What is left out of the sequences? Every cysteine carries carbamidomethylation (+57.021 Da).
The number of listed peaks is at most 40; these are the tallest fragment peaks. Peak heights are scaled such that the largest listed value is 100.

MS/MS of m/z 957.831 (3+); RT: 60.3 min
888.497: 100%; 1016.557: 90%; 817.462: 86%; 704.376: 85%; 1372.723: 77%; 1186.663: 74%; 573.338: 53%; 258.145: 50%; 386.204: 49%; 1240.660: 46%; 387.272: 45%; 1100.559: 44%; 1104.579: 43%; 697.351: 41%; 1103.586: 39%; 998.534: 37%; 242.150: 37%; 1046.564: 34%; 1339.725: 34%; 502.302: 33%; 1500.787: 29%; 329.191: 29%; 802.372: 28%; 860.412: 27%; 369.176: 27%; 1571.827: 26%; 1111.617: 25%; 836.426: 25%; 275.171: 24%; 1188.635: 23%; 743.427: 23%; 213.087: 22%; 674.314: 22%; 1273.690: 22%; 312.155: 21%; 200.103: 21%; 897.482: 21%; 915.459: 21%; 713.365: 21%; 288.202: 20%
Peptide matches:
* SGLQPDVYAQQLAQGEGLQALMADVLR (99%)
Modified residues: none; Calculated monoisotopic mass: 2870.4596 Da; Share of listed intensity explained: 66%; Backbone bonds with an ion: 16 of 26; Source protein: Trigger factor (tig, Q0RPH4); Position in protein: 384-410; Protein's organism: Frankia alni
Fragment matches:
m/z 200.103: AQ internal
m/z 213.087: PD internal
m/z 242.150: LQ internal
m/z 258.145: b3
m/z 288.202: y2
m/z 312.155: PDV internal
m/z 369.176: b4-17
m/z 386.204: b4
m/z 387.272: y3
m/z 502.302: y4
m/z 573.338: y5
m/z 674.314: PDVYAQ internal
m/z 697.351: b7
m/z 704.376: y6
m/z 817.462: y7
m/z 860.412: b8
m/z 888.497: y8
m/z 1016.557: y9
m/z 1186.663: y11
m/z 1372.723: y13
m/z 1500.787: y14
m/z 1571.827: y15

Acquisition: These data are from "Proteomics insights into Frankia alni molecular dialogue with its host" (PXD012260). Sample organism: Frankia alni ACN14a. The sample: strain: ACN14a. Enzyme: trypsin. Instrument: Q Exactive.